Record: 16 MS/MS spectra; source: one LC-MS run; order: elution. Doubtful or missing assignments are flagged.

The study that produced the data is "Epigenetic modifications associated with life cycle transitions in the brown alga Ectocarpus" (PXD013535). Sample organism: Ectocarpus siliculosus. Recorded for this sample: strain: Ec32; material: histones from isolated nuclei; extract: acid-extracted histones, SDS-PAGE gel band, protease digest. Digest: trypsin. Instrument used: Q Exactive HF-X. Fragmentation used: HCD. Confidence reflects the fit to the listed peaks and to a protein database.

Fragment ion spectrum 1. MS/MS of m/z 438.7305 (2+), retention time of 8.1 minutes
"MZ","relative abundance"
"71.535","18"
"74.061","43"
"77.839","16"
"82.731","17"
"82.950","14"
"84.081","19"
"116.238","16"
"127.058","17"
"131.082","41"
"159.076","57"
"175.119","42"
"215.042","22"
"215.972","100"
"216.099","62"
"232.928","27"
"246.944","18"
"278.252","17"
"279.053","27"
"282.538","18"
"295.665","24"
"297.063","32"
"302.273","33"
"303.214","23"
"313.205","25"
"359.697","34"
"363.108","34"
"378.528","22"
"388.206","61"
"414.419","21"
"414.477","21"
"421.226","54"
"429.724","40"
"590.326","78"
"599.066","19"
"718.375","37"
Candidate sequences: {"TGGASAEKR": "secure"}
Molecular formula: C34H61N13O14
Calculated mass: 875.4461 Da
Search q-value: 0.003
From protein: 60S ribosomal protein L36 (Esi_0200_0017, D7FQH6)
Peaks accounted for: y1 +R = 175.119; y2 +K = 303.214; y5 +SAE = 590.326; y5²⁺ = 295.665; y7 +GA = 718.375; y7²⁺ = 359.697; y8²⁺ +G = 388.206; b2 +TG = 159.076; b3 +G = 216.099; a1 = 74.061; a2 = 131.082; parent-H2O²⁺ = 429.724; K-NH3 immonium = 84.081

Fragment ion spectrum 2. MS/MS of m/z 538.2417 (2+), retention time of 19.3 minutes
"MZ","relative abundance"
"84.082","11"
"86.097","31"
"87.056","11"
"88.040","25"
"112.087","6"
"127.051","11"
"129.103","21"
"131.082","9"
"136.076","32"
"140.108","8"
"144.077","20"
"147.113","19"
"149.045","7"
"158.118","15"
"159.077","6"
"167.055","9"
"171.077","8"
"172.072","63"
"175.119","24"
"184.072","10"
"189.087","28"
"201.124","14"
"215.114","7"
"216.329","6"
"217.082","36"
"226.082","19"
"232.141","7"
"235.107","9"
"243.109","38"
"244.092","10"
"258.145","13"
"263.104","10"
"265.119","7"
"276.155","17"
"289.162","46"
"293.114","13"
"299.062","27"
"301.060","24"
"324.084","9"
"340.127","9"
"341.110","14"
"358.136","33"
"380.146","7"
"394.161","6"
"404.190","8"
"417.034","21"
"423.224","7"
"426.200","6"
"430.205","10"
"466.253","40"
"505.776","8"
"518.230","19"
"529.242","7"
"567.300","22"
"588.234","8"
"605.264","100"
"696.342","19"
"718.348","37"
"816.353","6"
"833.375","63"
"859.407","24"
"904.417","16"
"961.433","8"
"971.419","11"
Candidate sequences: {"NGADISNDNR": "secure"}
Molecular formula: C40H66N16O19
Calculated mass: 1074.4690 Da
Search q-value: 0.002
From protein: Molecular chaperones GRP78/BiP/KAR2, HSP70 superfamily (HSP, D7FQC8)
Peaks accounted for: y1 +R = 175.119; y2 +N = 289.162; y3 +D = 404.190; y4 +N = 518.230; y5 +S = 605.264; y6 +I = 718.348; y7 +D = 833.375; y8 +A = 904.417; y9 +G = 961.433; b2 +NG = 172.072; b3 +A = 243.109; b4 +D = 358.136; y5-NH3 = 588.234; y7-NH3 = 816.353; b3-NH3 = 226.082; b4-H2O = 340.127; b4-NH3 = 341.110; a1 = 87.056; a2 = 144.077; a3 = 215.114; parent-H2O²⁺ = 529.242; int(IS) = 201.124; int(GAD) = 244.092; L/I immonium = 86.097; D immonium = 88.040; R-NH3 immonium = 112.087

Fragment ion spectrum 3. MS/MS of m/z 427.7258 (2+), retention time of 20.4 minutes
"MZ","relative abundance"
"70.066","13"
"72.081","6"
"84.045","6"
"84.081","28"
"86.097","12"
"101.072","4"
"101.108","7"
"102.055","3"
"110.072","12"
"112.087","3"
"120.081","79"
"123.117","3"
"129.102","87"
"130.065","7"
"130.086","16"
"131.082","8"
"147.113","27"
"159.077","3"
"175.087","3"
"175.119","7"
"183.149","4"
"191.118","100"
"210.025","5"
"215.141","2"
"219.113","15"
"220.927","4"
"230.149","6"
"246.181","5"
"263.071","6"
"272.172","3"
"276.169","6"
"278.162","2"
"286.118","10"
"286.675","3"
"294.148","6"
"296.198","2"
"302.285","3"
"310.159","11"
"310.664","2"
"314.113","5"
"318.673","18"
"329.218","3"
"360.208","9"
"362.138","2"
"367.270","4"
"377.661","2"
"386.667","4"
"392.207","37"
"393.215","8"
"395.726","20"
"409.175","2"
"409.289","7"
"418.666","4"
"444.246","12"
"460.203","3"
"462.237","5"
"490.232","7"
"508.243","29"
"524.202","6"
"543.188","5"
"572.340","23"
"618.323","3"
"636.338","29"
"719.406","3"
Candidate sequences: {"AFKDM[Oxidation]VK": "secure"}
Molecular formula: C38H63N9O11S
Calculated mass: 853.4368 Da
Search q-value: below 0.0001
From protein: DNA-binding protein HU (Esi_0076_0101, D8LST5)
Peaks accounted for: y1 +K = 147.113; y2 +V = 246.181; y3 +M[Oxidation] = 393.215; y4 +D = 508.243; y5 +K = 636.338; y5²⁺ = 318.673; y6²⁺ +F = 392.207; b2 +AF = 219.113; b4 +KD = 462.237; y1-H2O = 129.102; y1-NH3 = 130.086; y3-CH4SO = 329.218; y4-CH4SO = 444.246; y4-H2O = 490.232; y5-CH4SO = 572.340; y5-H2O = 618.323; y5-CH4SO²⁺ = 286.675; y5-NH3²⁺ = 310.159; y6-CH4SO = 719.406; y6-CH4SO²⁺ = 360.208; a2 = 191.118; parent-CH4SO²⁺ = 395.726; int(DM[Oxidation]) = 263.071; int(FK) = 276.169; int(DM[Oxidation]V) = 362.138; V immonium = 72.081; K-NH3 immonium = 84.081; K immonium = 101.108; F immonium = 120.081

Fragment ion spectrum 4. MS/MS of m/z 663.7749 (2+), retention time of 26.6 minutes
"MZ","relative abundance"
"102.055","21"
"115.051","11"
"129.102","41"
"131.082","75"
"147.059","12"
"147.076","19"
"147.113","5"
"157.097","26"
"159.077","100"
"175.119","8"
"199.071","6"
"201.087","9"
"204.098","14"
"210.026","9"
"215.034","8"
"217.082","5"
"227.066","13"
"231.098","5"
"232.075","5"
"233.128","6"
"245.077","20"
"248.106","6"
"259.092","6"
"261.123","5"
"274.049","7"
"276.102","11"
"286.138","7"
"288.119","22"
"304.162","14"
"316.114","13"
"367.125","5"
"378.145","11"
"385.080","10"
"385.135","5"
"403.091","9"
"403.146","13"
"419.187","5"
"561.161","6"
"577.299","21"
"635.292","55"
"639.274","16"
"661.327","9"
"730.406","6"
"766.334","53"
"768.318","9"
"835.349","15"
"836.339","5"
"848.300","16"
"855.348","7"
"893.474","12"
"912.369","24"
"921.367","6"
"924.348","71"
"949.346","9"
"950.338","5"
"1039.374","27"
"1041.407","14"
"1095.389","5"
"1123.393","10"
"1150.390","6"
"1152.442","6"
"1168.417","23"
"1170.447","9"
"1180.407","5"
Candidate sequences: {"GVEEGSEGYDER": "secure"}
Molecular formula: C53H79N15O25
Calculated mass: 1325.5372 Da
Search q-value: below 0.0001
From protein: Uncharacterized protein (Esi_0177_0024, D7FN86)
Peaks accounted for: y1 +R = 175.119; y2 +E = 304.162; y3 +D = 419.187; y5 +GY = 639.274; y6 +E = 768.318; y7 +S = 855.348; y8 +G = 912.369; y9 +E = 1041.407; y10 +E = 1170.447; b2 +GV = 157.097; b3 +E = 286.138; b11 = 1152.442; a2 = 129.102; E immonium = 102.055

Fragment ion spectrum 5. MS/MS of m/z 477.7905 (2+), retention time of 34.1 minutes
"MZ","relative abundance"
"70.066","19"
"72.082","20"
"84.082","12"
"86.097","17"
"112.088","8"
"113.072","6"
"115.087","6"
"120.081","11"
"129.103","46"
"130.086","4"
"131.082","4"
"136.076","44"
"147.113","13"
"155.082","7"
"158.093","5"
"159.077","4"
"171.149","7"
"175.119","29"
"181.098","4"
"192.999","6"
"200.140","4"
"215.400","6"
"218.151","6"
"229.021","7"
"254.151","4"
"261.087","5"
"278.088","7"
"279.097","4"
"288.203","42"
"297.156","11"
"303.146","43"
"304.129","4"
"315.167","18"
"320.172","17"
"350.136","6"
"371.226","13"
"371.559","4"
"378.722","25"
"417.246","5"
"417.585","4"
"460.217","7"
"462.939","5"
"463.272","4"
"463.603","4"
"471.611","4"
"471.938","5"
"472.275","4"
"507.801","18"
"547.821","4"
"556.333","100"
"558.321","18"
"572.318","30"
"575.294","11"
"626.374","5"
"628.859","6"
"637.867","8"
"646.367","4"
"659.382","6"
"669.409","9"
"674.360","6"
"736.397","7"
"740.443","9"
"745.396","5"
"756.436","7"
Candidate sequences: {"VVPGVVTQR": "probable"}
Molecular formula: C42H75N13O12
Calculated mass: 953.5658 Da
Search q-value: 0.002
From protein: Rieske (2Fe-2S) region (Esi_0298_0013, D7FVR5)
Peaks accounted for: y1 +R = 175.119; y6 = 659.382; y7 +P = 756.436; y7²⁺ = 378.722; y1-NH3 = 158.093; a2 = 171.149; P immonium = 70.066; V immonium = 72.082; R-NH3 immonium = 112.088
Probable co-eluting peptide: YRPGTVALREIR, 3+, precursor 477.61. Ions: y2 = 288.203; b2 = 320.172; y3 = 417.246; b5 = 575.294; b6 = 674.360; b7 = 745.396

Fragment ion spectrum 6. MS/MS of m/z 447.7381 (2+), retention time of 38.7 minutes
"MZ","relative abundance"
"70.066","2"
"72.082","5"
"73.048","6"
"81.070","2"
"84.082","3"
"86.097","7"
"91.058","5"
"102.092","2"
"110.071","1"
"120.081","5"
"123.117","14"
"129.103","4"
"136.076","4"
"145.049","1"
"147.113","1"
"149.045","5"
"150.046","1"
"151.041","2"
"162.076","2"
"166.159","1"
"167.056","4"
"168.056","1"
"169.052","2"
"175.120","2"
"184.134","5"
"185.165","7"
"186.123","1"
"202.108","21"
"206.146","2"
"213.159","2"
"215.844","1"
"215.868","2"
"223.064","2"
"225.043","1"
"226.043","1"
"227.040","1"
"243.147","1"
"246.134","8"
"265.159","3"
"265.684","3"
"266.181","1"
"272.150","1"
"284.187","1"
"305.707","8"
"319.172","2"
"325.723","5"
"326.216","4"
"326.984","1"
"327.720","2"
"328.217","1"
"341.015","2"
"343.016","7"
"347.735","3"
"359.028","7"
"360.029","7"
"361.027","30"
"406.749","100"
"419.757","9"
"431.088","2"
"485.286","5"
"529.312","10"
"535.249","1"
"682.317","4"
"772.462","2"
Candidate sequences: {"VLFTDGSR": "probable"}
Molecular formula: C39H63N11O13
Calculated mass: 893.4607 Da
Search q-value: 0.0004
From protein: phosphoglucomutase (alpha-D-glucose-1,6-bisphosphate-dependent) (Esi_0002_0317, D7FQE9)
Peaks accounted for: y1 +R = 175.120; y3 +GS = 319.172; y5 +TD = 535.249; y6 +F = 682.317; b2 +VL = 213.159; a2 = 185.165; V immonium = 72.082; L/I immonium = 86.097; F immonium = 120.081

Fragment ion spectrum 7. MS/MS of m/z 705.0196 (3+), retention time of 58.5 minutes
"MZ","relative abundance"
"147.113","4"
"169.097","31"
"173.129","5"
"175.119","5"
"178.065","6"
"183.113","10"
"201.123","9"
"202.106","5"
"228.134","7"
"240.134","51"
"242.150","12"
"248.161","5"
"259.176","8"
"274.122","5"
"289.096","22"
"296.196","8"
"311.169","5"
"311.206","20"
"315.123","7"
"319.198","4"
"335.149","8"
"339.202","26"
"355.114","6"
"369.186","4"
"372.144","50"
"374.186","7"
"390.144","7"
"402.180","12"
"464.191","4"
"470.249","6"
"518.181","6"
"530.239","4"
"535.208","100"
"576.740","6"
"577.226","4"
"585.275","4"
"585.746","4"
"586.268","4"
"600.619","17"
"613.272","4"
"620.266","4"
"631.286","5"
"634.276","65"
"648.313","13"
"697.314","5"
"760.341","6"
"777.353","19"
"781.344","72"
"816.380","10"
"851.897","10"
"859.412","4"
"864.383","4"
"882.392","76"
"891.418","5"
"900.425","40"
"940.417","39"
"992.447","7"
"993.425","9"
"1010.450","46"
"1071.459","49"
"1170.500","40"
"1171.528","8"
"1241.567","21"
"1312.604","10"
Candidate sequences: {"VTIPAADDSYFTREEVATK": "probable"}
Molecular formula: C93H145N23O33
Calculated mass: 2112.0375 Da
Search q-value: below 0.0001
From protein: 60S ribosomal protein L6 (Esi_0055_0025, D7G468)
Peaks accounted for: y1 +K = 147.113; y2 +T = 248.161; y3 +A = 319.198; y14²⁺ = 816.380; y15²⁺ +A = 851.897; y16²⁺ +P = 900.425; y16³⁺ = 600.619; b2 +VT = 201.123; y16-H2O²⁺ = 891.418; b2-H2O = 183.113; b3-H2O = 296.196; a2 = 173.129

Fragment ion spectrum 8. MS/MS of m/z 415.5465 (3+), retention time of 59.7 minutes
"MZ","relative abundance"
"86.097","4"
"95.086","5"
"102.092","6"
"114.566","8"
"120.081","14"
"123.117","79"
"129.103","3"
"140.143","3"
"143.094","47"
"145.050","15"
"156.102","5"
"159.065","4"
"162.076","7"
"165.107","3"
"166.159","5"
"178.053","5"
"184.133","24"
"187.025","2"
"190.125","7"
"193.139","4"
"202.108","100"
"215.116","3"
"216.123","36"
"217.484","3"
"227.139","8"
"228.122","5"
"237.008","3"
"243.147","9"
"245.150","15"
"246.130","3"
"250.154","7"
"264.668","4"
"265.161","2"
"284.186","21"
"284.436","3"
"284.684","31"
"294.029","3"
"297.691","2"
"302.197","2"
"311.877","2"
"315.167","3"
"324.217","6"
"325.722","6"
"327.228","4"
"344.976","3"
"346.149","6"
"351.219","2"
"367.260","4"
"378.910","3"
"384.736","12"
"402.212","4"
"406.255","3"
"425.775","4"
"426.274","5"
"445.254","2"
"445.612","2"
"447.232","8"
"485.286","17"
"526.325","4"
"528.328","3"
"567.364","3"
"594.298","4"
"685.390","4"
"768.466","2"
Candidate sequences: {"MKFPFFSNAR": "uncertain"}
Peaks accounted for: y4 = 447.232; y5 +F = 594.298; y4-H2O²⁺ = 215.116; F immonium = 120.081

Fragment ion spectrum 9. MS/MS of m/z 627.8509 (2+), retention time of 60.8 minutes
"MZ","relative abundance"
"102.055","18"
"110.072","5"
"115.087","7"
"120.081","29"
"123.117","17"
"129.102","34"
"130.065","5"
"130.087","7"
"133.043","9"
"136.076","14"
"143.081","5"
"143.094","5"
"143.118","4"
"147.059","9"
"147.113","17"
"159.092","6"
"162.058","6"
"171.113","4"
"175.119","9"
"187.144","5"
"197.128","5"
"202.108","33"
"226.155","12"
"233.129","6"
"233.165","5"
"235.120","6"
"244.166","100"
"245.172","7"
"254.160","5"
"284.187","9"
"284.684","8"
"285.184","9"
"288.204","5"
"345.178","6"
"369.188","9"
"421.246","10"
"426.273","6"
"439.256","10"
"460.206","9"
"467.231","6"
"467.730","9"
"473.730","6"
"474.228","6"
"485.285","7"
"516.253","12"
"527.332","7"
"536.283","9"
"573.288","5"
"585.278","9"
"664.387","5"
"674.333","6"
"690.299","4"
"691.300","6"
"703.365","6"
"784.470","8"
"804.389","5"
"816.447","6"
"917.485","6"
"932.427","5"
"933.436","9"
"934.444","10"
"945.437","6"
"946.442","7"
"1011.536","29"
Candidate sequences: {"[Gln->pyro-Glu]-QLLTLDTKDPK": "secure"}
Molecular formula: C56H95N13O19
Calculated mass: 1253.6867 Da
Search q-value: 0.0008
From protein: Uncharacterized protein (Esi_0000_0368, D8LBC1)
Peaks accounted for: y1 +K = 147.113; y2 +P = 244.166; y6 = 703.365; y7 +L = 816.447; b4 = 439.256; b9 = 1011.536; y1-H2O = 129.102; y1-NH3 = 130.087; y2-H2O = 226.155; b4-H2O = 421.246; a2 = 197.128; int(DTK) = 345.178; int(DTKD) = 460.206

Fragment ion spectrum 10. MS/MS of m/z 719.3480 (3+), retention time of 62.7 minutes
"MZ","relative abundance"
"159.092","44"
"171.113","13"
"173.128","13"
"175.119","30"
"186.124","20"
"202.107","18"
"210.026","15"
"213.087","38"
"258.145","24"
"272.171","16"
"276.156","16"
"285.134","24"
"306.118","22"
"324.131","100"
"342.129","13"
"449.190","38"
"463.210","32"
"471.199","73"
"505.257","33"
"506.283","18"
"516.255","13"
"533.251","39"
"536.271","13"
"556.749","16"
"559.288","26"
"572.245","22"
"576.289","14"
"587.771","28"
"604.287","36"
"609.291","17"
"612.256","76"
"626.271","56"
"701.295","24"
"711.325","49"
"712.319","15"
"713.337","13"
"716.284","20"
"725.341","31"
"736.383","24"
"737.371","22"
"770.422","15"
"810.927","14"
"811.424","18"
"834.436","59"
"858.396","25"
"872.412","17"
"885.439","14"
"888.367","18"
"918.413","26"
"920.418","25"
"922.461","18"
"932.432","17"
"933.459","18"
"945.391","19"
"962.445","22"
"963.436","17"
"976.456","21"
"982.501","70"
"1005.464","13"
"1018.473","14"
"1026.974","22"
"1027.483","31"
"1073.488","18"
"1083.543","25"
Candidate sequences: {"RDEAEDATGKTPDFTSLFR": "probable"}
Molecular formula: C92H142N26O34
Calculated mass: 2155.0182 Da
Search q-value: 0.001
From protein: NADH:ubiquinone oxidoreductase complex I (Esi_0013_0187, D8LEE1)
Peaks accounted for: y1 +R = 175.119; y6 = 770.422; y7 +D = 885.439; y8 +P = 982.501; y9 +T = 1083.543; b6 = 716.284; b8 +AT = 888.367; b9 +G = 945.391; b10 +K = 1073.488; b11²⁺ +T = 587.771; parent-H2O³⁺ = 713.337

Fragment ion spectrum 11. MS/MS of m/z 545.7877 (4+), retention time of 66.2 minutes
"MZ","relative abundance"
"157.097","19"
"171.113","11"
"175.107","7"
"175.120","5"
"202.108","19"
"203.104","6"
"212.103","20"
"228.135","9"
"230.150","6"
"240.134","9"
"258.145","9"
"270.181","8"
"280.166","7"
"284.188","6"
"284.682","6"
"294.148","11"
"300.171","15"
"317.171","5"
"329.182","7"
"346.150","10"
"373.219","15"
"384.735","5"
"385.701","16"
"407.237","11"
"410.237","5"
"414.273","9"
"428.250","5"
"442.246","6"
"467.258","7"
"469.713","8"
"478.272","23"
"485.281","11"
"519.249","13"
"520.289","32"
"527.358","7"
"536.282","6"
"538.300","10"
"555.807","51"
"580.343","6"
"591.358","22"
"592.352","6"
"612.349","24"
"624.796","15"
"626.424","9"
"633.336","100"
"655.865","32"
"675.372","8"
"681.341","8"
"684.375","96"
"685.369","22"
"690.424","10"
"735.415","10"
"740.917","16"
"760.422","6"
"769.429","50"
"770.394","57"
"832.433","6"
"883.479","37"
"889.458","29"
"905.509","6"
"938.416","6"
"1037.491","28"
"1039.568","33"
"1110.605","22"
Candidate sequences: {"AKHDEIEDVPNLEVLALM[Oxidation]K": "probable"}
Molecular formula: C95H158N24O32S
Calculated mass: 2179.1195 Da
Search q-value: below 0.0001
From protein: Plectin/eS10 N-terminal domain-containing protein (Esi_0071_0067, D7G639)
Peaks accounted for: y2 +M[Oxidation]K = 294.148; y3 +L = 407.237; y4 +A = 478.272; y5 +L = 591.358; y6 +V = 690.424; y7²⁺ +E = 410.237; b8 = 938.416; b8²⁺ = 469.713; b9 +V = 1037.491; b9²⁺ = 519.249; b11²⁺ +PN = 624.796; b12²⁺ +L = 681.341; y2-CH4SO = 230.150; y4-CH4SO = 414.273; y5-CH4SO = 527.358; y6-CH4SO = 626.424
Probable co-eluting peptide: VGLGSLAGVIHPYPTR, 3+, precursor 546.31. Ions: b2 = 157.097; y1 = 175.120; b3 = 270.181; y3 = 373.219; y4 = 536.282; y5 = 633.336; y6 = 770.394; y7 = 883.479; y9 = 1039.568; y10 = 1110.605

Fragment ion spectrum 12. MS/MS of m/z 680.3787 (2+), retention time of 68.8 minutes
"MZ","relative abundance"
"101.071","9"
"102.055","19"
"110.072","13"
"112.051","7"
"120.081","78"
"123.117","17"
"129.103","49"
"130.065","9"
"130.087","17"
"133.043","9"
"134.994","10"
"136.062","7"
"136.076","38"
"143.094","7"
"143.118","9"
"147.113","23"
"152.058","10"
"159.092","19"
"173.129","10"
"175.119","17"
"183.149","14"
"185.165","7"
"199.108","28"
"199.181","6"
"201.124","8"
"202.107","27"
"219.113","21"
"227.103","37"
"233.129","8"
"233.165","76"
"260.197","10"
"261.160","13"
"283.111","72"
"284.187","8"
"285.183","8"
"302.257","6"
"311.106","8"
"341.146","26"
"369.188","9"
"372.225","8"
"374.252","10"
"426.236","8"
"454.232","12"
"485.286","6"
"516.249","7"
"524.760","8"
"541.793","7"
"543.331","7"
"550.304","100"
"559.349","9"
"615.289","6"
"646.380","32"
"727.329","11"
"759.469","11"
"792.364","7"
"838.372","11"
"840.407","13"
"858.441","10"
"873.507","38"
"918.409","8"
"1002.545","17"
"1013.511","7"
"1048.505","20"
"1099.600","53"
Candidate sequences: {"FIPENISGEILK": "secure"}
Molecular formula: C63H102N14O19
Calculated mass: 1358.7446 Da
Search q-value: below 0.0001
From protein: Small ribosomal subunit protein eS1 (Esi_0144_0039, D7FKH7)
Peaks accounted for: y1 +K = 147.113; y2 +L = 260.197; y5 +GEI = 559.349; y6 +S = 646.380; y7 +I = 759.469; y8 +N = 873.507; y9 +E = 1002.545; y10 +P = 1099.600; y10²⁺ = 550.304; b2 +FI = 261.160; b8 = 858.441; y1-H2O = 129.103; y1-NH3 = 130.087; y10-NH3²⁺ = 541.793; a2 = 233.165; int(IS-CO) = 173.129; int(PE-CO) = 199.108; int(IS) = 201.124; int(PE) = 227.103; int(PEN) = 341.146; int(IPEN) = 454.232; E immonium = 102.055; F immonium = 120.081

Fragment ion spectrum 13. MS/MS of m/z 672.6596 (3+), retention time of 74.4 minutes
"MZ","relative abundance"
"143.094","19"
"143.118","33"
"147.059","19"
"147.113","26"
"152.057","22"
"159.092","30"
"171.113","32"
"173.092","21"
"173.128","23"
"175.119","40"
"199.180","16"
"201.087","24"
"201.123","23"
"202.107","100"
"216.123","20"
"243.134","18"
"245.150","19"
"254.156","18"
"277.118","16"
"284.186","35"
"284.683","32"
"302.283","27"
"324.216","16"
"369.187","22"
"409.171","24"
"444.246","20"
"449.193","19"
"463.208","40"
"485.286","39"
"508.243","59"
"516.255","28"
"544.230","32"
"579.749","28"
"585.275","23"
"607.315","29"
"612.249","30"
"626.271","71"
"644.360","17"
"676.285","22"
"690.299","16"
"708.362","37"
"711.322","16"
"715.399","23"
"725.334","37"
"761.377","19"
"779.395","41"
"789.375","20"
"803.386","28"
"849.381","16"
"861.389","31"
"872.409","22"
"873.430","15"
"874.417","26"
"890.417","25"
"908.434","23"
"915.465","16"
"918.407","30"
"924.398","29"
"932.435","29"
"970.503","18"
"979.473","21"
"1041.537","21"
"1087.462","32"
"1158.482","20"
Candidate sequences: {"AVFEQYGEIAEATVVM[Oxidation]DK": "secure"}
Molecular formula: C89H138N20O31S
Calculated mass: 2014.9558 Da
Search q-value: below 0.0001
From protein: RRM domain-containing protein (Uncharacterized, D7FN41)
Peaks accounted for: y1 +K = 147.113; y3 +M[Oxidation]D = 409.171; y4 +V = 508.243; y5 +V = 607.315; y6 +T = 708.362; y7 +A = 779.395; y8 +E = 908.434; y9 +A = 979.473; b2 +AV = 171.113; b8 = 924.398; y4-CH4SO = 444.246; y6-CH4SO = 644.360; y7-CH4SO = 715.399; y7-H2O = 761.377; y8-H2O = 890.417; a2 = 143.118

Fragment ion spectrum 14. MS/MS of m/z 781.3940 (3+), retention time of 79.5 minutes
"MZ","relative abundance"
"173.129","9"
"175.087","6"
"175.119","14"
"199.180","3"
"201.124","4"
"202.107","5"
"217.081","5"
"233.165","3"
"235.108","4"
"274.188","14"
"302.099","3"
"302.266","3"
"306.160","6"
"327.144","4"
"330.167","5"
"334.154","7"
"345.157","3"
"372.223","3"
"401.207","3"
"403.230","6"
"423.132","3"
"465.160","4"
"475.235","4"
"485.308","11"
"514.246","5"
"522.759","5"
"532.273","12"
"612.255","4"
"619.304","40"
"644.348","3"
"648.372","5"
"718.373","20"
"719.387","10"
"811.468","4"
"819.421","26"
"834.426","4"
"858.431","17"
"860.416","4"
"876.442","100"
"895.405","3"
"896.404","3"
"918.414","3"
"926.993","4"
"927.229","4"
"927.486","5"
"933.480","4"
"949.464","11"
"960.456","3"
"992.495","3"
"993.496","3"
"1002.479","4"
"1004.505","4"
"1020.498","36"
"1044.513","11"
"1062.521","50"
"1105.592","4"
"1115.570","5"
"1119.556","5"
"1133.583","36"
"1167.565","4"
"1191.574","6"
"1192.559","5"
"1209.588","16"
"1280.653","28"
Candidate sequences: {"KTAAIYADDALFWGTVSEEVR": "secure"}
Molecular formula: C106H160N26O34
Calculated mass: 2341.1590 Da
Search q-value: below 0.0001
Peaks accounted for: y1 +R = 175.119; y2 +V = 274.188; y3 +E = 403.230; y4 +E = 532.273; y5 +S = 619.304; y6 +V = 718.373; y7 +T = 819.421; y8 +G = 876.442; y9 +W = 1062.521; y10 +F = 1209.588; b4 = 372.223; b5 +I = 485.308; b6 +Y = 648.372; b9 +ADD = 949.464; b9²⁺ = 475.235; b10 +A = 1020.498; b11 +L = 1133.583; b12 +F = 1280.653; y7-H2O²⁺ = 401.207; y8-H2O = 858.431; y9-H2O = 1044.513; y9-H2O²⁺ = 522.759; y10-H2O = 1191.574; y10-NH3 = 1192.559; b11-H2O = 1115.570; a11 = 1105.592; int(TV-CO) = 173.129; int(TV) = 201.124; int(SE) = 217.081; int(YA) = 235.108; int(ADD) = 302.099; int(FW-CO) = 306.160; int(WGT-H2O) = 327.144; int(FW) = 334.154; int(WGT) = 345.157; int(YADD) = 465.160

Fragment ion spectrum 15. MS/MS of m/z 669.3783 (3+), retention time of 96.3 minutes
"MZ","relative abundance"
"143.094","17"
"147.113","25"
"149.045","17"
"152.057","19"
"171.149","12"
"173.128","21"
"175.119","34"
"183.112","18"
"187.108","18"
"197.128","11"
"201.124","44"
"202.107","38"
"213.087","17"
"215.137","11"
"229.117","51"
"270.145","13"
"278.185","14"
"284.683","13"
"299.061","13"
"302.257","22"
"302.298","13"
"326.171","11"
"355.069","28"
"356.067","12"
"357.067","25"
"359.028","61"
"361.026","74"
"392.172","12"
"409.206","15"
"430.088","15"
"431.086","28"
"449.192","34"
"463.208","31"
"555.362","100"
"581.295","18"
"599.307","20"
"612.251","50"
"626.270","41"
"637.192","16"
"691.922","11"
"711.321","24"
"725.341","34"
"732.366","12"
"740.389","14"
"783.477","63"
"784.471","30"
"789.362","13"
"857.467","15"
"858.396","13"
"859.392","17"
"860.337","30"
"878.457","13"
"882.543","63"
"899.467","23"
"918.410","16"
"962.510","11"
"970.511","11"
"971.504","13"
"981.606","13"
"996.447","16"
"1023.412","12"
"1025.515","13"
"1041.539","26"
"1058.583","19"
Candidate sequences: {"LSSPDVPDLTVVDLPGIIR": "probable"}
Molecular formula: C90H152N22O29
Calculated mass: 2005.1096 Da
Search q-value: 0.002
From protein: Mx2, Mx-like dynamin-related GTPase (Mx2, D8LCF6)
Peaks accounted for: y1 +R = 175.119; y5 = 555.362; y5²⁺ = 278.185; y7 +DL = 783.477; y8 +V = 882.543; y9 +V = 981.606; b2 +LS = 201.124; b6 = 599.307; b10 = 1025.515; b2-H2O = 183.112; b3-H2O = 270.145; b6-H2O = 581.295; a2 = 173.128; int(PDL) = 326.171; int(PDVP) = 409.206

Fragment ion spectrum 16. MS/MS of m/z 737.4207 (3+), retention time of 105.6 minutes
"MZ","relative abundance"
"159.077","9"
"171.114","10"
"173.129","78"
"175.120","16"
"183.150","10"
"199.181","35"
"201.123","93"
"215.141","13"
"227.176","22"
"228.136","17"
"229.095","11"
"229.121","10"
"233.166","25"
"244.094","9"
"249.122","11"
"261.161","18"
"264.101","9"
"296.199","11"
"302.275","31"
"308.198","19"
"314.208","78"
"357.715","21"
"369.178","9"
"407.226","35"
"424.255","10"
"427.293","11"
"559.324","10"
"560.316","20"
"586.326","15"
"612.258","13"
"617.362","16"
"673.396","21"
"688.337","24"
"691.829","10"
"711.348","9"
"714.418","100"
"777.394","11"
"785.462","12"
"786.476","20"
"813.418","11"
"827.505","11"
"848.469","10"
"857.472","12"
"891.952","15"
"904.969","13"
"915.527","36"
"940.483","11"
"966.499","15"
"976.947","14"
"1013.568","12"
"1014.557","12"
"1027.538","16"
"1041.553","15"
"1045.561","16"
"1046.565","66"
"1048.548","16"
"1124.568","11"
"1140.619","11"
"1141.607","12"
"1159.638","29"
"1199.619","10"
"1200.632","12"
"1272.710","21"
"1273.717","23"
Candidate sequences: {"IFTPVLNLIDAGEIPPLPYK": "probable"}
Molecular formula: C107H168N22O28
Calculated mass: 2209.2398 Da
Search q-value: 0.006
From protein: Glucose-6-phosphate 1-dehydrogenase (G6PDH, D7FLD0)
Peaks accounted for: y3 +PYK = 407.226; y5 +PL = 617.362; y6 +P = 714.418; y6²⁺ = 357.715; y7 +I = 827.505; y9 +GE = 1013.568; y11 +DA = 1199.619; b2 +IF = 261.161; b7 = 785.462; a2 = 233.166; y11 M+1 = 1200.632